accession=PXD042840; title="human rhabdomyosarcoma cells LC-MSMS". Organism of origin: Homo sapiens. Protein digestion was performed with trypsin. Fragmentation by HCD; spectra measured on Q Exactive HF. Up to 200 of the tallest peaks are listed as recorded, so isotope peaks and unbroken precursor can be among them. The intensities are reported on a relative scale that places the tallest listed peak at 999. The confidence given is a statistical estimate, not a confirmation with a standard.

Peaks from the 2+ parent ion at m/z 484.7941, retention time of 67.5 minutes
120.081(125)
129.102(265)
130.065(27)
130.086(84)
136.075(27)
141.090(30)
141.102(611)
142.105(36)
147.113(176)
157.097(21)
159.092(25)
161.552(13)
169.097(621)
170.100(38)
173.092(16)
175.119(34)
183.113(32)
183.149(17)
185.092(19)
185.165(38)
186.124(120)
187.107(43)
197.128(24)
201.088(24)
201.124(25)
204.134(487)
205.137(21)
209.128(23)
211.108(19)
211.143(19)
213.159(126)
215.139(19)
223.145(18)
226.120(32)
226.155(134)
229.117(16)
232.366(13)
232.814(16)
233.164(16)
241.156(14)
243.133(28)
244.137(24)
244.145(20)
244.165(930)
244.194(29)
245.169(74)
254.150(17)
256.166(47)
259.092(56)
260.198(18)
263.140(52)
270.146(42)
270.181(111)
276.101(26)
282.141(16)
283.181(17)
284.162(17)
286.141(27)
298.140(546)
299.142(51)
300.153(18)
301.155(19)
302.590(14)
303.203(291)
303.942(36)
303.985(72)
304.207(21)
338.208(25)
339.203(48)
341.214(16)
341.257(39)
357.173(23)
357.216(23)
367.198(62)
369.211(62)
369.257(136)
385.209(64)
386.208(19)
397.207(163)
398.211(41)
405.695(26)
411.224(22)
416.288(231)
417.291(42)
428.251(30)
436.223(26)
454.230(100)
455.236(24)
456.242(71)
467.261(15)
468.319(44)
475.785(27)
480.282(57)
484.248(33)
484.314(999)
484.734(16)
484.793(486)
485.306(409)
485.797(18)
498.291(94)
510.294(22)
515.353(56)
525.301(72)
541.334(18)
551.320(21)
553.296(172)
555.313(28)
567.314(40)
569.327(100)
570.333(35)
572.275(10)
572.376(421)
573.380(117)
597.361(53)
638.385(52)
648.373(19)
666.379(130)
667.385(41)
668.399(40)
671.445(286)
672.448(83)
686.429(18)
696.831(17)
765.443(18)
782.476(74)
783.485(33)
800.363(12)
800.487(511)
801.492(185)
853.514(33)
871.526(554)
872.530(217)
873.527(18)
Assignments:
y1: 147.113
y2: 204.134
y3: 303.203
y4: 416.288
y5: 515.353
y6: 572.376
y7: 671.445
y8: 800.487
y9: 871.526
b2: 169.097
b3: 298.140
b4: 397.207
b5: 454.230
b6: 553.296
b7: 666.379
b8: 765.443
y1-H2O: 129.102
y1-NH3: 130.086
y2-H2O: 186.124
y2-NH3: 187.107
y8-H2O: 782.476
y9-H2O: 853.514
b5-H2O: 436.223
b7-H2O: 648.373
a2: 141.102
a3: 270.146
a4: 369.211
a6: 525.301
a7: 638.385
p-H2O++: 475.785
p++: 484.793
internal-VG: 157.097
internal-AE-CO: 173.092
internal-VL-CO: 185.165
internal-AE: 201.088
internal-EV-CO: 201.124
internal-EV-H2O: 211.108
internal-VL: 213.159
internal-EV: 229.117
internal-VGV: 256.166
internal-GVL: 270.181
internal-EVG: 286.141
internal-AEV: 300.153
internal-EVGV: 385.209
a2 13C: 142.105
b2 13C: 170.100
y2 13C: 205.137
b3 13C: 299.142
y3 13C: 304.207
b4 13C: 398.211
y4 13C: 417.291
b5 13C: 455.236
y6 13C: 573.380
b7 13C: 667.385
y7 13C: 672.448
y8-H2O 13C: 783.485
y8 13C: 801.492
y9 13C: 872.530
y9 13C2: 873.527
Matches: {"PAEVGVLVGK": "confident"}
Mass error: +3.5 ppm; Explained intensity: 63%; Cleavages seen: 9 of 9; Species: Homo sapiens; Cleavage: one end was not made by the enzyme; Order not shown by the fragments: none